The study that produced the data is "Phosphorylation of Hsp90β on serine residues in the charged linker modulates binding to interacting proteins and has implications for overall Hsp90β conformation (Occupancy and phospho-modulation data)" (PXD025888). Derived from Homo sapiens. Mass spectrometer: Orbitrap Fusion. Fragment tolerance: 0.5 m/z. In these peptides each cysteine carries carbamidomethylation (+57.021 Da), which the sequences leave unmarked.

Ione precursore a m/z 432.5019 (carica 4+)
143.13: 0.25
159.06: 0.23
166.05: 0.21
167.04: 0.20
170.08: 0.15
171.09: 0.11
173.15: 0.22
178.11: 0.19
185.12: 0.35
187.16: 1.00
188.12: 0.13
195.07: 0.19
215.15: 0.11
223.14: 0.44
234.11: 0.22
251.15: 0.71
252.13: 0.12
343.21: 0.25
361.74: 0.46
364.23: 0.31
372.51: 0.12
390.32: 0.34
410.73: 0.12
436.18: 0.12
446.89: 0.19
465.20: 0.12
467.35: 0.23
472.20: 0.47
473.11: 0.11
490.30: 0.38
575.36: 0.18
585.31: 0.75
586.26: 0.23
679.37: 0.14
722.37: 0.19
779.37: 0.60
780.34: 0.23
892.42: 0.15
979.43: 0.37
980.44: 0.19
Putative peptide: TLLHLAVSLGHLESAR(+10)
Probability correct: 99%
Elemental formula: C70[13C]6H129N19[15N]4O22
Mass error: +1.1 ppm
Explained intensity: 62%
Taxon: Homo sapiens
Measured neutral mass: 1725.978 Da
Peak annotations: 185.12 = y1+, 187.16 = a2+, 215.15 = b2+, 343.21 = y3+, 361.74 = y6++, 390.32 = y7++, 446.89 = y8++, 465.20 = b4+, 467.35 = y13+++, 472.20 = y4+, 473.11 = y4+ isotope, 490.30 = y9++, 575.36 = y11++, 585.31 = y5+, 586.26 = y5+ isotope, 722.37 = y6+, 779.37 = y7+, 780.34 = y7+ isotope, 892.42 = y8+, 979.43 = y9+, 980.44 = y9+ isotope